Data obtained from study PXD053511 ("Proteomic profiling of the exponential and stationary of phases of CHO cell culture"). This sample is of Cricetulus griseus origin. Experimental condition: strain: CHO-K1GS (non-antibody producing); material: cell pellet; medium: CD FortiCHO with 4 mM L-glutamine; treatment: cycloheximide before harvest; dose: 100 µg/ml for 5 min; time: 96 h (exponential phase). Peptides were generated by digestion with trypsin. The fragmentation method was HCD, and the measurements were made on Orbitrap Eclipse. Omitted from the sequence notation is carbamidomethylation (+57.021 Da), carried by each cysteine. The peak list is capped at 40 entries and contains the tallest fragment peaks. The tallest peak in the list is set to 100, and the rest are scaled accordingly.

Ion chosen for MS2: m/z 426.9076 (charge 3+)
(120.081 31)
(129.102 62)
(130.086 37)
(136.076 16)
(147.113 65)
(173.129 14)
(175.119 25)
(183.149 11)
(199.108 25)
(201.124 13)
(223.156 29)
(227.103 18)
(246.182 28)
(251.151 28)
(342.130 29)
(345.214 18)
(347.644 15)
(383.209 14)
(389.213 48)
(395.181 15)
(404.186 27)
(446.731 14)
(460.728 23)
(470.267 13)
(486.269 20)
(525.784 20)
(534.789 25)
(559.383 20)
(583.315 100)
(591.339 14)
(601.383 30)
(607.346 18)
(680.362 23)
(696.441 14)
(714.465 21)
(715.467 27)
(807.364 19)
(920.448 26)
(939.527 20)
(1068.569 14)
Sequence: IPEDQHSLLVK (confidence 0.99)
Modified residues: none | Mass error: +2.4 ppm | Cleavages seen: 9 of 10 | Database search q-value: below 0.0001 | Species: Cricetulus griseus | Measured neutral mass: 1277.701 Da | Order not fixed by the main ion series: D4-Q5
Fragment assignments: 129.102: y1-H2O, 130.086: y1-NH3, 147.113: y1, 173.129: internal SL-CO, 183.149: a2, 199.108: internal PE-CO, 201.124: internal SL, 227.103: internal PE, 246.182: y2, 342.130: internal PED, 389.213: y10+++, 395.181: b7-H2O++, 404.186: b7++, 460.728: b8++, 470.267: y8++, 525.784: y9-H2O++, 534.789: y9++, 559.383: y5, 583.315: y10++, 696.441: y6, 807.364: b7, 920.448: b8, 939.527: y8, 1068.569: y9